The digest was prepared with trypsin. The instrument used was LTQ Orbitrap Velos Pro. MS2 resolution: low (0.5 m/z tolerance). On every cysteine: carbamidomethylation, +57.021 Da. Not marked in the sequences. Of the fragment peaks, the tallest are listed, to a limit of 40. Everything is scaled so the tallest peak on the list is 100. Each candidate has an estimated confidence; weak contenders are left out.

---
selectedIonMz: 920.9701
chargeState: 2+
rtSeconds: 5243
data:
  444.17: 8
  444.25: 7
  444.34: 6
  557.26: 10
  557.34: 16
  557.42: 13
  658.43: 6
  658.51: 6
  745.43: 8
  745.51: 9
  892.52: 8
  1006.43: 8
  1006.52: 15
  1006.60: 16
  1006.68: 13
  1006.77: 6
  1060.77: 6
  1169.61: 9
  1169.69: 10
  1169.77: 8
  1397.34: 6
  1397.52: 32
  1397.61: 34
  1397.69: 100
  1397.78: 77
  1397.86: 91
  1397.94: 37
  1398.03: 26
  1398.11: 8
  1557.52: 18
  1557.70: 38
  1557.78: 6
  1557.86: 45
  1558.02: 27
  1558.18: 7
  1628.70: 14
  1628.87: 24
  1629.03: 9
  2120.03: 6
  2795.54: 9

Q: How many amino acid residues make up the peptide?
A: Its length is 16 residues.

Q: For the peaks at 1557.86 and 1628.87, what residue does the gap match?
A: Between the peaks lies a gap of 71.01, matching alanine (A), for which the residue mass is 71.04.

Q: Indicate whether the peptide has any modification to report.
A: None.

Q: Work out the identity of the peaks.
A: 557.34 (y5); 658.43 (y6 +T); 745.51 (y7 +S); 892.52 (y8 +F); 1006.60 (y9 +N); 1169.69 (y10 +Y); 1397.69 (y12 +PM); 1557.86 (y13 +C); 1628.87 (y14 +A); 444.17 (b4)

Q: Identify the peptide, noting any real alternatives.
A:
1. VIACPMYNFSTPVTLK (99%)

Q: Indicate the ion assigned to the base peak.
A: m/z 1397.69 is identified as y12, representing the last 12 residues (PMYNFSTPVTLK), charge 1+.

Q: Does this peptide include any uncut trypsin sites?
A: No.